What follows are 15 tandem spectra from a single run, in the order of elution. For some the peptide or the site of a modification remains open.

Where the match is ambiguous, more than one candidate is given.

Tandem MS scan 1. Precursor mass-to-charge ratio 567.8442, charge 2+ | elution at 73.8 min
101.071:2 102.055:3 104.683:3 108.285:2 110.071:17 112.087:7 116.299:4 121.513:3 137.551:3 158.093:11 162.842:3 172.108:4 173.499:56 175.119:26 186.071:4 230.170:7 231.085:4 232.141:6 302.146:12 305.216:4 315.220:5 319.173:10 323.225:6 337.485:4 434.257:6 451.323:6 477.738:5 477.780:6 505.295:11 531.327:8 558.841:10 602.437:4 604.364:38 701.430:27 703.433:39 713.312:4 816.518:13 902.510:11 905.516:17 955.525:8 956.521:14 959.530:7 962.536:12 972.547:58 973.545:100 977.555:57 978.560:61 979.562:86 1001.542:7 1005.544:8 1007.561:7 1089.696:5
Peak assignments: 175.119 y1 +R, 232.141 y2 +G, 319.173 y3 +S, 531.327 y5 +VI, 701.430 y7 +AV, 434.257 b1 +(+304.21)-E, 505.295 b2 +A, 604.364 b3 +V, 703.433 b4 +V, 816.518 b5 +I, 158.093 y1-NH3, 302.146 y3-NH3, 558.841 precursor-H2O^2+, 102.055 E immonium, 112.087 R-NH3 immonium, 305.216 whole tag
Possible identities: {"(+304.21)-EAVVISGR": 0.99}
PTMs: a TMTpro tag on the N-terminus
Chemical formula: C43[13C]7H88N12[15N]2O15
Monoisotopic mass: 1133.6729 Da
Mass error: +0.8 ppm
Share of listed intensity explained: 27%
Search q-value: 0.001
Neutral mass: 1133.674 Da
Cleavage: one end was not made by the enzyme

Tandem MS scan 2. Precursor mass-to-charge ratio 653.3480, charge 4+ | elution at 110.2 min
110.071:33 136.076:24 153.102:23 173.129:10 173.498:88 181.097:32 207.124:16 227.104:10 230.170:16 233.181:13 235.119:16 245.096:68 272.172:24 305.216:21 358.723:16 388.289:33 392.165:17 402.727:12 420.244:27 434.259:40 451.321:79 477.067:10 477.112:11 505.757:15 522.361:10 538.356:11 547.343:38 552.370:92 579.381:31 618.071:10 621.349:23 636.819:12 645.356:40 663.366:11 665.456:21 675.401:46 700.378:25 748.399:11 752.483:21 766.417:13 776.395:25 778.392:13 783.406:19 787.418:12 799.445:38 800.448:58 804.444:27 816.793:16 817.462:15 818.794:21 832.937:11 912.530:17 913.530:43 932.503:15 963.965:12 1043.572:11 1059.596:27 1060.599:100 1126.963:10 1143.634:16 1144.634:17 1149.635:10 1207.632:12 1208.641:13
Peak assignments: 451.321 y1 +K(+304.21), 552.370 y2 +T, 665.456 y3 +L, 752.483 y4 +S, 434.259 b1 +(+304.21)-E, 547.343 b2 +L, 675.401 b3 +Q, 804.444 b4 +E, 787.418 b4-NH3, 963.965 b11-H2O^2+, 663.366 internal DK(+304.21)D, 778.392 internal DK(+304.21)DD, 305.216 whole tag
Possible identities: {"(+304.21)-ELQEM(+15.99)DK(+304.21)DDESLTK(+304.21) at M+1": 0.99}
PTMs: a TMTpro tag on the N-terminus, oxidation on M5, a TMTpro tag on K7 and a TMTpro tag on K14
Chemical formula: C92[13C]21H188N20[15N]6O40S
Monoisotopic mass: 2608.3723 Da
Share of listed intensity explained: 27%
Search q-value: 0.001
Neutral mass: 2609.363 Da (M+1 peak)

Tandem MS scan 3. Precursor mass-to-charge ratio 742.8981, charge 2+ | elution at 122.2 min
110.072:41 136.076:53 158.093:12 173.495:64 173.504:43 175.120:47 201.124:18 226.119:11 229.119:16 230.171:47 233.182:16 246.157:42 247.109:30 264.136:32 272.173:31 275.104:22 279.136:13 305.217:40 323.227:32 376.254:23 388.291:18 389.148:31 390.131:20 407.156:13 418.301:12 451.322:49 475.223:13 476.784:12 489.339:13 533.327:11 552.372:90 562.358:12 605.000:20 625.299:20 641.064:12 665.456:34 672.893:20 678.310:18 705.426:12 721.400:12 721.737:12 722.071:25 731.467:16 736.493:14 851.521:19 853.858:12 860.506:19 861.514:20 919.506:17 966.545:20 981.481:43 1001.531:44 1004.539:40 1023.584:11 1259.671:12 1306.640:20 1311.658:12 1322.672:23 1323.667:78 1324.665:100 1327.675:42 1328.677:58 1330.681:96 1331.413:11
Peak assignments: 175.120 y1 +R, 246.157 y2 +A, 625.299 y5 +YSE, 376.254 b1 +(+304.21)-A, 489.339 b2 +I, 731.467 b4 +Q(+0.98)L, 860.506 b5 +E, 1023.584 b6 +Y, 158.093 y1-NH3, 136.076 Y immonium, 305.217 whole tag, 861.514 b5 isotope
Possible identities: {"(+304.21)-AIQ(+0.98)LEYSEAR": 0.85}
PTMs: a TMTpro tag on the N-terminus and deamidation on Q3
Chemical formula: C59[13C]7H106N14[15N]2O22
Monoisotopic mass: 1483.7843 Da
Mass error: -1.8 ppm
Share of listed intensity explained: 17%
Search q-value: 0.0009
Neutral mass: 1483.782 Da

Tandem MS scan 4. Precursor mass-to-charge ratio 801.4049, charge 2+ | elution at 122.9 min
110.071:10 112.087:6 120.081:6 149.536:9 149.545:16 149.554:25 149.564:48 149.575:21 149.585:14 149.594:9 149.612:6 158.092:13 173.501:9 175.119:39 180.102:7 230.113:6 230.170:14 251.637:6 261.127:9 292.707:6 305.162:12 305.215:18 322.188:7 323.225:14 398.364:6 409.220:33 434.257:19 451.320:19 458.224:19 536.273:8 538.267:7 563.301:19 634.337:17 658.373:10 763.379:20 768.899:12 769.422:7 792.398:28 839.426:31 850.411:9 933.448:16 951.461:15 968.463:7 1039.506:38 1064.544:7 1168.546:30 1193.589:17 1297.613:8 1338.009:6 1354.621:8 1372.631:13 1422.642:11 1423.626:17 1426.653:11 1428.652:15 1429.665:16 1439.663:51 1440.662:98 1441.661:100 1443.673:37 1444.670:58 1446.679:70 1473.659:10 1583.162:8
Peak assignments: 175.119 y1 +R, 322.188 y2 +F, 409.220 y3 +S, 538.267 y4 +Q(+0.98), 839.426 y7 +STL, 968.463 y8 +E, 1039.506 y9 +A, 1168.546 y10 +E, 434.257 b1 +(+304.21)-E, 563.301 b2 +E, 634.337 b3 +A, 763.379 b4 +E, 850.411 b5 +S, 951.461 b6 +T, 1064.544 b7 +L, 1193.589 b8 +Q(+0.98), 158.092 y1-NH3, 305.162 y2-NH3, 933.448 b6-H2O, 792.398 precursor-H2O^2+, 112.087 R-NH3 immonium, 120.081 F immonium, 305.215 whole tag
Possible identities: {"(+304.21)-EEAESTLQ(+0.98)SFR": 0.99}
PTMs: a TMTpro tag on the N-terminus and deamidation on Q8
Chemical formula: C62[13C]7H109N15[15N]2O26
Monoisotopic mass: 1600.7905 Da
Mass error: +2.9 ppm
Share of listed intensity explained: 33%
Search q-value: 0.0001
Neutral mass: 1600.795 Da

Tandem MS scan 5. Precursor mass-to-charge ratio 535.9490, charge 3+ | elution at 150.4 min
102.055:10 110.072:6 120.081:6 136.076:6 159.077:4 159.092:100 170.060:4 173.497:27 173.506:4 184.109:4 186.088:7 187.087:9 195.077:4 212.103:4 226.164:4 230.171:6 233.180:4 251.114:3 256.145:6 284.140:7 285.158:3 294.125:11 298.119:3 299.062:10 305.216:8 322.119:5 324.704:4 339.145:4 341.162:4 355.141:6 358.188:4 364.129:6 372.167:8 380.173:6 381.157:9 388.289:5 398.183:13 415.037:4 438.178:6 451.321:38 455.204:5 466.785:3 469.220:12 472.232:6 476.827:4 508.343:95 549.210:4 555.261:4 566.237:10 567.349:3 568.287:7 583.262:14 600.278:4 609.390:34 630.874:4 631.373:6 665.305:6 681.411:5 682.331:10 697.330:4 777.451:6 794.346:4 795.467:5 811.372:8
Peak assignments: 451.321 y1 +K(+304.21), 226.164 y1^2+, 508.343 y2 +G, 609.390 y3 +T, 795.467 y4 +W, 212.103 b2 +NP, 398.183 b3 +W, 455.204 b4 +G, 583.262 b5 +Q, 682.331 b6 +V, 811.372 b7 +E, 777.451 y4-H2O, 195.077 b2-NH3, 380.173 b3-H2O, 381.157 b3-NH3, 438.178 b4-NH3, 566.237 b5-NH3, 665.305 b6-NH3, 794.346 b7-NH3, 184.109 a2, 159.077 internal TG, 186.088 internal GQ, 256.145 internal PW-CO, 284.140 internal PW, 285.158 internal GQV, 341.162 internal PWG, 372.167 internal WGQ, 469.220 internal PWGQ, 568.287 internal PWGQV, 697.330 internal PWGQVE, 102.055 E immonium, 159.092 W immonium, 305.216 whole tag
Possible identities: {"NPWGQVEWTGK(+304.21)": 0.99}
PTMs: a TMTpro tag on K11
Chemical formula: C68[13C]7H109N17[15N]2O20
Monoisotopic mass: 1604.8272 Da
Mass error: -1.3 ppm
Share of listed intensity explained: 72%
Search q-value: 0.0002
Neutral mass: 1604.825 Da

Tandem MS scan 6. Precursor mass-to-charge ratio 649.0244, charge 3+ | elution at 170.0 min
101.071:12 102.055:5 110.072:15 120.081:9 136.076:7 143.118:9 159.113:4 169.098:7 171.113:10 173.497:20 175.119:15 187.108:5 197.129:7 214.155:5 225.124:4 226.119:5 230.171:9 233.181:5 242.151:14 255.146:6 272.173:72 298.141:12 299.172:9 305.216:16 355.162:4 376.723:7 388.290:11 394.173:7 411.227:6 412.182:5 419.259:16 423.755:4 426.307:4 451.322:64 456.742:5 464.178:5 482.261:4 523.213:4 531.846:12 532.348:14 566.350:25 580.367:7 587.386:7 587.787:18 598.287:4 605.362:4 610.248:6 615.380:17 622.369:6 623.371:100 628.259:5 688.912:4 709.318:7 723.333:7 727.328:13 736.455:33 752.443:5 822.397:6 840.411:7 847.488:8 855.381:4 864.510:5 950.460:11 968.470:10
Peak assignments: 451.322 y1 +K(+304.21), 566.350 y2 +D, 623.371 y3 +G, 736.455 y4 +I, 864.510 y5 +Q, 187.108 b2 +VS, 598.287 b7, 727.328 b8 +E, 840.411 b9 +I, 968.470 b11 +AG, 605.362 y3-H2O, 847.488 y5-NH3, 423.755 y5-H2O^2+, 169.098 b2-H2O, 298.141 b3-H2O, 355.162 b4-H2O, 412.182 b5-H2O, 709.318 b8-H2O, 822.397 b9-H2O, 950.460 b11-H2O, 159.113 a2, 143.118 internal GL-CO, 171.113 internal GL, 214.155 internal LQ-CO, 226.119 internal GPA, 242.151 internal LQ, 299.172 internal GLQ, 411.227 internal PAEI, 482.261 internal PAEIA, 101.071 Q immonium, 102.055 E immonium, 305.216 whole tag
Possible identities: {"VSEGGPAEIAGLQIGDK(+304.21)": 0.99}
PTMs: a TMTpro tag on K17
Chemical formula: C78[13C]7H142N20[15N]2O29
Monoisotopic mass: 1944.0489 Da
Mass error: +1.3 ppm
Share of listed intensity explained: 56%
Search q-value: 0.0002
Neutral mass: 1944.051 Da

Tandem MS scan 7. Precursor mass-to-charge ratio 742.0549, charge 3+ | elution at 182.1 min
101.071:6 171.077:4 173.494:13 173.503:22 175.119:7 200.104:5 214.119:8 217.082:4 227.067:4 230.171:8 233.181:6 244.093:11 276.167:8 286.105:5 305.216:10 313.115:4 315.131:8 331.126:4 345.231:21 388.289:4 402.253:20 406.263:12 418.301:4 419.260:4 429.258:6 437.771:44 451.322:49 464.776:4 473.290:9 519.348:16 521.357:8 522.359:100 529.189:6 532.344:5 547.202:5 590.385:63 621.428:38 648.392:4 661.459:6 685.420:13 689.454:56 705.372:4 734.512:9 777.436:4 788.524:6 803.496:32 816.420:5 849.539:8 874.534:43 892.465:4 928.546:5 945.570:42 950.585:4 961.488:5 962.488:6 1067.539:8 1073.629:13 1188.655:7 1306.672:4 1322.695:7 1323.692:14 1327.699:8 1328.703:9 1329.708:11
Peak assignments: 175.119 y1 +R, 705.372 y6, 961.488 y8 +QQ, 419.260 b1 +(+304.21)-N, 532.344 b2 +I, 101.071 Q immonium, 305.216 whole tag, 962.488 y8 isotope
Possible identities: {"(+304.21)-NITGTDEQVQQAMQSLR at M+1": 0.30}
Neutral mass: 2223.143 Da (M+1 peak)

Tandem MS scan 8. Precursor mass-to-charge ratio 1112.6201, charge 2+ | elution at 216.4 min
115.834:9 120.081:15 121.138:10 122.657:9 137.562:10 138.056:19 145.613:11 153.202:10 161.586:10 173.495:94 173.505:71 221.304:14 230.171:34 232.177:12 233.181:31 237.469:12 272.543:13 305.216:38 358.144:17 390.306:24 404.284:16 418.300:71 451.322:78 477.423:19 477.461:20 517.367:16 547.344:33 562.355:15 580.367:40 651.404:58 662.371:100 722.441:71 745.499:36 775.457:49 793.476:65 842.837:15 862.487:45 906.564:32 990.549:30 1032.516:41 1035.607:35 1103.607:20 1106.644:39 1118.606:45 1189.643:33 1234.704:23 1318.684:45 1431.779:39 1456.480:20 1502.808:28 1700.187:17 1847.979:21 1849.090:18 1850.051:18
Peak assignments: 451.322 y1 +K(+304.21), 580.367 y2 +E, 651.404 y3 +A, 722.441 y4 +A, 793.476 y5 +A, 906.564 y6 +L, 1035.607 y7 +Q(+0.98), 1106.644 y8 +A, 1234.704 y9 +Q, 418.300 b1 +(+304.21)-I, 547.344 b2 +E, 662.371 b3 +D, 775.457 b4 +L, 862.487 b5 +S, 990.549 b6 +Q, 1118.606 b7 +Q, 1189.643 b8 +A, 1318.684 b9 +Q(+0.98), 1431.779 b10 +L, 1502.808 b11 +A, 562.355 y2-H2O, 390.306 a1, 305.216 whole tag
Possible identities: {"(+304.21)-IEDLSQQAQ(+0.98)LAAAEK(+304.21)": 0.99}
PTMs: a TMTpro tag on the N-terminus, deamidation on Q9 and a TMTpro tag on K15
Chemical formula: C84[13C]14H164N20[15N]4O33
Monoisotopic mass: 2223.2244 Da
Mass error: +0.6 ppm
Share of listed intensity explained: 60%
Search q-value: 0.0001
Neutral mass: 2223.226 Da

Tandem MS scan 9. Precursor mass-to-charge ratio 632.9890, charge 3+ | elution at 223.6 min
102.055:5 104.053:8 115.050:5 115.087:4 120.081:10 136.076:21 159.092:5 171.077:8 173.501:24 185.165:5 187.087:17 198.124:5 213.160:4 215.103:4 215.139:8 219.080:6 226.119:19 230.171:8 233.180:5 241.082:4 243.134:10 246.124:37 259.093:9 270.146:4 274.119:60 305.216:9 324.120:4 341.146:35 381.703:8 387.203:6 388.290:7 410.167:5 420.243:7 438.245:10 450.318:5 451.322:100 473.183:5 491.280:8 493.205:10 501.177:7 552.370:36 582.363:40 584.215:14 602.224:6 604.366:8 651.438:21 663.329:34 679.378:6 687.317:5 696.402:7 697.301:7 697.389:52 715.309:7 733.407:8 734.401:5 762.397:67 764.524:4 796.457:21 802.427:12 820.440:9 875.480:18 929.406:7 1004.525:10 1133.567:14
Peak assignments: 451.322 y1 +K(+304.21), 582.363 y2 +M, 697.389 y3 +D, 796.457 y4 +V, 274.119 b2 +SW, 387.203 b3 +L, 679.378 y3-H2O, 246.124 a2, 341.146 internal PQD, 501.177 internal PQDC(+57.02), 602.224 internal PQDC(+57.02)T, 715.309 internal PQDC(+57.02)TL, 104.053 M immonium, 159.092 W immonium, 305.216 whole tag
Possible identities: {"SWLPQDC(+57.02)TLVDMK(+304.21)": 0.99}
PTMs: carbamidomethylation on C7 and a TMTpro tag on K13
Chemical formula: C77[13C]7H134N18[15N]2O25S2
Monoisotopic mass: 1895.9446 Da
Mass error: +0.3 ppm
Share of listed intensity explained: 43%
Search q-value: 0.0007
Neutral mass: 1895.945 Da

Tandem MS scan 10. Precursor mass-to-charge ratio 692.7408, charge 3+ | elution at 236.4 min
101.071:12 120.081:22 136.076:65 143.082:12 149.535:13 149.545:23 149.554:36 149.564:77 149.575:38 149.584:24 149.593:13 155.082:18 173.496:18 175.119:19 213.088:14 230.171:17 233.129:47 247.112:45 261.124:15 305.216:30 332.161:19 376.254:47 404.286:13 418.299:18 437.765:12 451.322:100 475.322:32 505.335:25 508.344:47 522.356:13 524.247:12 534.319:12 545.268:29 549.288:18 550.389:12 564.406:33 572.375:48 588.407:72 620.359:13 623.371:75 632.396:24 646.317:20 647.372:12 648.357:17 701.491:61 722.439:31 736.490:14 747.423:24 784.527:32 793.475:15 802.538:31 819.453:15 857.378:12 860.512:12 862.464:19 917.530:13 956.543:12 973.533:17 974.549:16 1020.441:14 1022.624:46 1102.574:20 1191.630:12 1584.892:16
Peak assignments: 451.322 y1 +K(+304.21), 508.344 y2 +G, 623.371 y3 +N(+0.98), 722.439 y4 +V, 793.475 y5 +A, 956.543 y6 +Y, 376.254 b1 +(+304.21)-A, 475.322 b2 +V, 588.407 b3 +L, 701.491 b4 +I, 802.538 b5 +T, 1022.624 b7 +YG, 784.527 b5-H2O, 332.161 internal PYA, 136.076 Y immonium, 305.216 whole tag
Possible identities: {"(+304.21)-AVLITYGPYAVN(+0.98)GK(+304.21) at M+1": 0.90}
PTMs: a TMTpro tag on the N-terminus, deamidation on N12 and a TMTpro tag on K14
Chemical formula: C85[13C]14H157N17[15N]4O26
Monoisotopic mass: 2074.1960 Da
Share of listed intensity explained: 42%
Neutral mass: 2075.201 Da (M+1 peak)

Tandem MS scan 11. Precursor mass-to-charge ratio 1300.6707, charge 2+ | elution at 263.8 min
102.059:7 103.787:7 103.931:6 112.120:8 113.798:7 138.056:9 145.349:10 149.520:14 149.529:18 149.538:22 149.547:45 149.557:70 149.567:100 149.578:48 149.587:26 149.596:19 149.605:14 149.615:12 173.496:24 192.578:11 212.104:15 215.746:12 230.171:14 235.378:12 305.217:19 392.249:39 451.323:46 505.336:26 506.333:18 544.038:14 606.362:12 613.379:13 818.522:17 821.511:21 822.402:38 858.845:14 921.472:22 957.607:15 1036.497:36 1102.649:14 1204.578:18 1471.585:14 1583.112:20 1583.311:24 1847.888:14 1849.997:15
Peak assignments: 451.323 y1 +K(+304.21), 821.511 y4 +EQL, 392.249 b1 +(+304.21)-S, 822.402 b4 +WED, 921.472 b5 +V, 1036.497 b6 +D, 305.217 whole tag
Possible identities: {"(+304.21)-SWEDVDPAVC(+57.02)SLDEQLK(+304.21) at M+1": 0.90}
PTMs: a TMTpro tag on the N-terminus, carbamidomethylation on C10 and a TMTpro tag on K17
Chemical formula: C101[13C]14H181N23[15N]4O38S
Monoisotopic mass: 2598.3133 Da
Share of listed intensity explained: 22%
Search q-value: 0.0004
Neutral mass: 2599.327 Da (M+1 peak)

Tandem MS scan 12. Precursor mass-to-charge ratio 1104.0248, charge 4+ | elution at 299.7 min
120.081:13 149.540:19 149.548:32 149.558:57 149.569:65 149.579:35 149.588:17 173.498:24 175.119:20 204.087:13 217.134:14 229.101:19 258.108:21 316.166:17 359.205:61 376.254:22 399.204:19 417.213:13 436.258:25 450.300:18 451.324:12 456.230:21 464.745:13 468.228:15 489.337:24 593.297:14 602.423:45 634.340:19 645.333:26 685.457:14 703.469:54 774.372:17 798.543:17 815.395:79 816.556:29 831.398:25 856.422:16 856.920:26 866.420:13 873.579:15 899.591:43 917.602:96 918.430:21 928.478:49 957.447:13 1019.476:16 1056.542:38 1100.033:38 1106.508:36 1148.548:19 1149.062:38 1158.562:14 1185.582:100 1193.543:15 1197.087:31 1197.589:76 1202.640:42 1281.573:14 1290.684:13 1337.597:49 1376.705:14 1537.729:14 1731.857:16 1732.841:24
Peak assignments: 175.119 y1 +R, 359.205 y3 +PS, 645.333 y6 +GTQ, 774.372 y7 +E, 831.398 y8 +G, 918.430 y9 +S, 1019.476 y10 +T, 1106.508 y11 +S, 1193.543 y12 +S, 1337.597 y14 +GS, 436.258 b1 +(+304.21)-M, 815.395 b4 +YTD, 928.478 b5 +I, 1056.542 b6 +Q, 1185.582 b7 +E, 316.166 internal PFA, 417.213 internal PFAT, 120.081 F immonium
Possible identities: {"(+304.21)-MYTDIQEPM(+15.99)LNAAQEQFGGNPFATVGSSSTSGEGTQPSR at M+2": 0.55, "(+304.21)-MYTDIQEPMLNAAQEQFGGNP(+15.99)FATVGSSSTSGEGTQPSR at M+2": 0.20}
Neutral mass: 4412.070 Da (M+2 peak)

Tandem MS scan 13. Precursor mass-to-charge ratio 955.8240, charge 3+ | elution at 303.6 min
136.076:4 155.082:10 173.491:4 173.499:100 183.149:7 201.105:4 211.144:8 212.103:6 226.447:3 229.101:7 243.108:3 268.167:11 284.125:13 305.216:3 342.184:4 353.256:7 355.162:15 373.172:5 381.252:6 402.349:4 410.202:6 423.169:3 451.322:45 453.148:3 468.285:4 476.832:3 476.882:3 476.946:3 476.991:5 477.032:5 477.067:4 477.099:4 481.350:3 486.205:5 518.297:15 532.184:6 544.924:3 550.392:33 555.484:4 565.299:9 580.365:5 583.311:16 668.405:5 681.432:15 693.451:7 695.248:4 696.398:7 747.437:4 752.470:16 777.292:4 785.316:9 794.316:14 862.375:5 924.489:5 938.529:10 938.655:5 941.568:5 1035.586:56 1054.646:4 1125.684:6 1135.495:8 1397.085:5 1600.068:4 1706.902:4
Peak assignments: 451.322 y1 +K(+304.21), 550.392 y2 +V, 681.432 y3 +M, 752.470 y4 +A, 938.529 y6 +GE, 1035.586 y7 +P, 518.297 y7^2+, 423.169 b3 +VYC(+57.02), 794.316 b6 +ENQ, 1135.495 b9 +PML, 777.292 b6-NH3, 268.167 internal PIG, 284.125 internal PGE, 342.184 internal PML, 355.162 internal PGEA, 373.172 internal GLSD, 381.252 internal LPIG, 453.148 internal YC(+57.02)E, 468.285 internal PIGLS, 486.205 internal PGEAM, 532.184 internal C(+57.02)ENQ, 583.311 internal PIGLSD, 136.076 Y immonium, 305.216 whole tag
Possible identities: {"VYC(+57.02)ENQPMLPIGLSDIPGEAMVK(+304.21)": 0.90}
PTMs: carbamidomethylation on C3 and a TMTpro tag on K23
Chemical formula: C120[13C]7H206N28[15N]2O38S3
Monoisotopic mass: 2864.4447 Da
Mass error: +1.9 ppm
Share of listed intensity explained: 51%
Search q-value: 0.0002
Neutral mass: 2864.450 Da

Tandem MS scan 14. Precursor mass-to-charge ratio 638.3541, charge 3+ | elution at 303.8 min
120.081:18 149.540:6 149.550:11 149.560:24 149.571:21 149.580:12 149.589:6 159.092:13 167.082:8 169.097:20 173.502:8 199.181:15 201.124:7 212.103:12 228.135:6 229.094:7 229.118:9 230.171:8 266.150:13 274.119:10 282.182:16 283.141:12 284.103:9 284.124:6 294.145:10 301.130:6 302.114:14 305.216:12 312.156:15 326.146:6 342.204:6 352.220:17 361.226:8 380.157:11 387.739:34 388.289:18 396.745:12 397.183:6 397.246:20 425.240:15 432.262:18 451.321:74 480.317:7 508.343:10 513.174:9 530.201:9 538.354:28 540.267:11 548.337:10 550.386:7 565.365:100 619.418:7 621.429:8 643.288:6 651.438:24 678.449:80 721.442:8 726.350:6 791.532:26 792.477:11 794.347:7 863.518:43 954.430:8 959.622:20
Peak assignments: -
Possible identities: unknown
Neutral mass: 1912.040 Da

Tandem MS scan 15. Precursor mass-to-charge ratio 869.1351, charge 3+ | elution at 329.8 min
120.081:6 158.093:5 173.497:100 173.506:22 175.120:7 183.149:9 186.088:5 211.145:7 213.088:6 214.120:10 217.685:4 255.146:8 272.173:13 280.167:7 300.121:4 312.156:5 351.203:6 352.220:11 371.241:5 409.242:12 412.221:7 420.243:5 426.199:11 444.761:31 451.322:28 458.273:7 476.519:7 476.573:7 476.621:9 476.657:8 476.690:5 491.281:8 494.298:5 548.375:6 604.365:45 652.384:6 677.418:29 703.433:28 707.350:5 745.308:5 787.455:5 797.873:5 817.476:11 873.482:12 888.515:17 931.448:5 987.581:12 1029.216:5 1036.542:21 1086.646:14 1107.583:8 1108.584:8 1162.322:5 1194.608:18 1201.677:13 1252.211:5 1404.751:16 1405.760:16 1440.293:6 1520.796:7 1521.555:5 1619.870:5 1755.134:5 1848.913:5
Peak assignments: 175.120 y1 +R, 272.173 y2 +P, 371.241 y3 +V, 458.273 y4 +S, 873.482 y9, 1036.542 y10 +Y, 1107.583 y11 +A, 1194.608 y12 +S, 1404.751 y14 +PL, 420.243 b1 +(+304.21)-D, 491.281 b2 +A, 604.365 b3 +L, 703.433 b4 +V, 817.476 b5 +N, 888.515 b6 +A, 987.581 b7 +V, 1086.646 b8 +V, 1201.677 b9 +D, 158.093 y1-NH3, 255.146 y2-NH3, 312.156 internal VDP, 1108.584 y11 isotope, 1405.760 y14 isotope
Possible identities: {"(+304.21)-DALVNAVVDPLSAYSSAVASVPR": 0.90}
PTMs: a TMTpro tag on the N-terminus
Chemical formula: C109[13C]7H190N28[15N]2O37
Monoisotopic mass: 2604.4084 Da
Mass error: -9.6 ppm
Share of listed intensity explained: 40%
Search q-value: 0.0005
Neutral mass: 2604.383 Da

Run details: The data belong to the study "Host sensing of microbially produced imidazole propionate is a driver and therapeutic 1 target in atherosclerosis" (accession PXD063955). The sample originates from Mus musculus. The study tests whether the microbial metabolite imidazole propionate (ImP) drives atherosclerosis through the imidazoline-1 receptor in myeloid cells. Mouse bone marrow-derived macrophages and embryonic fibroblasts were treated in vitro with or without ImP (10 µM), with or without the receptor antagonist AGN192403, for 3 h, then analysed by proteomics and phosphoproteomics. Proteins were subjected to digestion with trypsin. The mass spectrometer used was Orbitrap Fusion, with HCD as the fragmentation method.